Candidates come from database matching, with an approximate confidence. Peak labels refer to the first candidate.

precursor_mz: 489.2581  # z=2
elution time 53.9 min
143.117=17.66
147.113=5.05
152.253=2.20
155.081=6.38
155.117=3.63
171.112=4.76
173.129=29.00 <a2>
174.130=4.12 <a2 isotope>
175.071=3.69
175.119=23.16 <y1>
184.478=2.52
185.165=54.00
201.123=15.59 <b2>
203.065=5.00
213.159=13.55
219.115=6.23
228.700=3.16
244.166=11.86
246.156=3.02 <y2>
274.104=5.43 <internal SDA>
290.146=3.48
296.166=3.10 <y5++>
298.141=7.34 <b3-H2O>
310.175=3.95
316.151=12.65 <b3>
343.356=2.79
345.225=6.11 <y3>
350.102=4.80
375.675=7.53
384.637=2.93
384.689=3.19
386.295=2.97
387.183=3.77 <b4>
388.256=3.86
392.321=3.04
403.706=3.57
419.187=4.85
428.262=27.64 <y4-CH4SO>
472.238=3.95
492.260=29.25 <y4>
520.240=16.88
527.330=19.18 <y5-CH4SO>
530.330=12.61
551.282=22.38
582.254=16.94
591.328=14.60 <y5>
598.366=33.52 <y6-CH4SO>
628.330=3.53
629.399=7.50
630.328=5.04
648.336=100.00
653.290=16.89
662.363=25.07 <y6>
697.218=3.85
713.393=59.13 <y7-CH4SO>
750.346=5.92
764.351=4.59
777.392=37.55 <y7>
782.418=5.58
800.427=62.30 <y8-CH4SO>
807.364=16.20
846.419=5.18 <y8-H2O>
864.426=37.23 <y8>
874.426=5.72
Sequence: LSDAVM(ox)VAR, probability 99%
Calculated monoisotopic mass: 976.5012 Da; Mass error: +0.5 ppm; Cleavages seen: 8 of 8; Source protein: Pyruvate kinase (B9G79_08650, A0A1Z3N867); Location: 236-244

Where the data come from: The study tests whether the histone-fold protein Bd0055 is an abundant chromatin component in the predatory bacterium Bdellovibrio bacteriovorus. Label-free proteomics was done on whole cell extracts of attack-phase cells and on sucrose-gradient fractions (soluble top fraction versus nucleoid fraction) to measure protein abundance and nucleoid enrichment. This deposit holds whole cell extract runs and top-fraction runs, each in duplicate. Sample details: organism: Bdellovibrio bacteriovorus; material: cells; extract: whole cell extract; method: Q Exactive, HCD, 120 min gradient. Protein cleavage by trypsin. Ion dissociation was performed by HCD.